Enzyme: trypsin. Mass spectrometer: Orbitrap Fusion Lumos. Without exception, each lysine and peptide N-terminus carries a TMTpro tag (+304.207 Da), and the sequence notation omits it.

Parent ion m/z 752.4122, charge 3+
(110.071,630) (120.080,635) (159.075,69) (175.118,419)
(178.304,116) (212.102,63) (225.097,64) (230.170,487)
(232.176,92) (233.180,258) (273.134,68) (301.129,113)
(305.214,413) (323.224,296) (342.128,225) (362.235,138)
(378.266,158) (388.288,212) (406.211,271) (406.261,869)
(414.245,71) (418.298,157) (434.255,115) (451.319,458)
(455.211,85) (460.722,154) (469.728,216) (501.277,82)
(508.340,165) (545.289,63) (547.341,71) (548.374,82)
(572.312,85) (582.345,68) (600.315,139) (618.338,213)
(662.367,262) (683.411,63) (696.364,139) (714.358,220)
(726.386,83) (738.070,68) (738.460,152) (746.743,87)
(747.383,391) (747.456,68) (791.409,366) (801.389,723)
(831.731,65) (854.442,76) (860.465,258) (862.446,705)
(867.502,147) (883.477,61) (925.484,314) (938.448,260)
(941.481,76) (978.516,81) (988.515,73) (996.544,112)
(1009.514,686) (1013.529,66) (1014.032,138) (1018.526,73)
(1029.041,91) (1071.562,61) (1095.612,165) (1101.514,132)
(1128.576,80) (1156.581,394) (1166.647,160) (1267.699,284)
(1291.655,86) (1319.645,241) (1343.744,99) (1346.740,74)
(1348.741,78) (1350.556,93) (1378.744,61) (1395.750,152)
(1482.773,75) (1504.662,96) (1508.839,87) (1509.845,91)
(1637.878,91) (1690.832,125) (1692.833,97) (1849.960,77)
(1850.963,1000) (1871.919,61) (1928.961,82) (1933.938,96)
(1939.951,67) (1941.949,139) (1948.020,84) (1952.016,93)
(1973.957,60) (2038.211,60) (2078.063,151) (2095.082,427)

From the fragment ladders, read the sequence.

The uncharged mass of the precursor at m/z 752.4122 (3+) is 2254.215 Da.

Start at 19.018 (water plus a proton) and follow the y series from the C-terminus:
y1 175.118: +156.100 = R
y3 738.460: +563.342 = a gap, perhaps K(+304.21) + M
y4 867.502: +129.042 = E
y5 996.544: +129.042 = E
y6 1095.612: +99.068 = V
y7 1166.647: +71.035 = A
y8 1267.699: +101.052 = T
y9 1395.750: +128.051 = Q
y10 1508.839: +113.089 = L/I
y11 1637.878: +129.039 = E
y13 1849.960: +212.082 = a gap, perhaps D + P
Last y ion to MH+: 405.26 = T with the terminal +304.21

b ladder (N-terminus first), start = proton (1.007):
b1 406.261: +405.254 = T with the terminal +304.21
b3 618.338: +212.077 = a gap, perhaps D + P
b4 747.383: +129.045 = E
b5 860.465: +113.082 = L/I
b6 988.515: +128.050 = Q

These steps get as far as T[212.077 Da]ELQTAVEE[563.342 Da]R, leaving the gaps open. Each L may be isoleucine.

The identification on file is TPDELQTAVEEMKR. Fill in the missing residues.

The gap of 212.077 is PD, calculated 212.080.
The gap of 563.342 is MK[TMTpro], calculated 563.343.
Calculated mass 2254.212 Da; observed 2254.215 Da.

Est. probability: 0.99
Fragment ions: 175.118 y1 | 305.214 intact tag | 342.128 internal PDE | 378.266 a1 | 406.261 b1 | 434.255 y4++ | 455.211 internal PDEL | 618.338 b3 | 738.460 y3 | 747.383 b4 | 860.465 b5 | 867.502 y4 | 925.484 y13++ | 988.515 b6 | 996.544 y5 | 1071.562 b7-H2O | 1095.612 y6 | 1166.647 y7 | 1267.699 y8 | 1395.750 y9 | 1508.839 y10 | 1509.845 y10 isotope | 1637.878 y11 | 1849.960 y13